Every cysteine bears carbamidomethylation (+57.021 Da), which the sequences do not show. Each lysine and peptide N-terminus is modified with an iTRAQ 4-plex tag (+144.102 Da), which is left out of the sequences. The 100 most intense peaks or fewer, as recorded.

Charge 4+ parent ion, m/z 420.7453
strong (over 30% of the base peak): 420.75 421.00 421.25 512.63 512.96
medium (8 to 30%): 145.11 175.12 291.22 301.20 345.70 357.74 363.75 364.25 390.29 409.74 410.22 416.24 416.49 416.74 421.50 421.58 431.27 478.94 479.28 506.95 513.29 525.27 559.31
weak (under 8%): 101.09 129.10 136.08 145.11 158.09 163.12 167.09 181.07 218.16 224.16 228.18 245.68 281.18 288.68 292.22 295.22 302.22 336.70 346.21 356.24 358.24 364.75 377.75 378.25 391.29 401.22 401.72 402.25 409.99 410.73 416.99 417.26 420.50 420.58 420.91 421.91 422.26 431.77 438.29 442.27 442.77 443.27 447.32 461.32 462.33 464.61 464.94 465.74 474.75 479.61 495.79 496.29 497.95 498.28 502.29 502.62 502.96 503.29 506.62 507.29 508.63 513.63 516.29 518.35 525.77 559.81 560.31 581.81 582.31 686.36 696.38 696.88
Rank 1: TKLTEEEKNR
Confidence: high
Other contenders: n/a
Intensity explained: 51%
From protein: Alpha-S2-casein (CSN1S2, P02663)
Position in protein: 166-175
Fragment assignments:
420.75 → p⁴⁺
421.00 → p⁴⁺+i
421.25 → p⁴⁺+2i
175.12 → y1
145.11 → cleaved tag
421.50 → p⁴⁺+3i
357.74 → b4-H2O²⁺
478.94 → y9³⁺
416.24 → p-H2O⁴⁺
416.74 → p-NH3⁴⁺+i
431.27 → b5²⁺
416.49 → p-NH3⁴⁺
479.28 → y9³⁺+i
410.22 → y5²⁺
345.70 → y4²⁺
525.27 → y7²⁺
401.22 → y5-H2O²⁺
158.09 → y1-NH3
495.79 → b6²⁺
281.18 → y3²⁺
464.61 → b8³⁺
410.73 → y5²⁺+i
479.61 → y9³⁺+2i
581.81 → y8²⁺
525.77 → y7²⁺+i
336.70 → y4-H2O²⁺
218.16 → a1
474.75 → y6²⁺
401.72 → y5-H2O²⁺+i
416.99 → p-NH3⁴⁺+2i
431.77 → b5²⁺+i
465.74 → y6-H2O²⁺
358.24 → b4-H2O²⁺+i
496.29 → b6²⁺+i
582.31 → y8²⁺+i
464.94 → b8³⁺+i
516.29 → EKN internal
346.21 → y4²⁺+i

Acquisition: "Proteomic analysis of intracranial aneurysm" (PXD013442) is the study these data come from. Sampled organism(s): Homo sapiens. The sample: material: brain vessel tissue; groups in itraq mix: control and three intracranial aneurysm subgroups (pooled). Digestion enzyme: trypsin. The instrument in this experiment was LTQ Orbitrap; ions were fragmented by HCD.